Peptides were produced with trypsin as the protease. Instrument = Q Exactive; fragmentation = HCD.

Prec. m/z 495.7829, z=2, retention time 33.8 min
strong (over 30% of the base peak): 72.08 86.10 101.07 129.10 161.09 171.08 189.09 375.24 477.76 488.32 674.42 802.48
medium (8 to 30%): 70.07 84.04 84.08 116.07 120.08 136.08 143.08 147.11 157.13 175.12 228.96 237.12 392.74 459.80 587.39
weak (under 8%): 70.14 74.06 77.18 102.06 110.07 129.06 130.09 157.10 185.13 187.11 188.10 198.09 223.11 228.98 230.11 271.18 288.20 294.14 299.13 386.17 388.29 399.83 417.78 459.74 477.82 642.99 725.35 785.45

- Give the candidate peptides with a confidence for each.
  STQSVLSLR
ID confidence: very strong

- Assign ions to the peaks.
  86.10 (imm. L/I) | 674.42 (y6) | 101.07 (imm. Q) | 488.32 (y4) | 802.48 (y7) | 72.08 (imm. V) | 375.24 (y3) | 161.09 (a2) | 171.08 (b2-H2O) | 189.09 (b2) | 587.39 (y5) | 175.12 (y1) | 392.74 (y7-H2O++) | 84.04 (imm. Q-NH3) | 299.13 (b3-H2O) | 230.11 (int TQ) | 74.06 (imm. T) | 785.45 (y7-NH3) | 386.17 (b4-H2O) | 288.20 (y2) | 187.11 (int SV) | 271.18 (y2-NH3)

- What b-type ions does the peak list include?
  b2.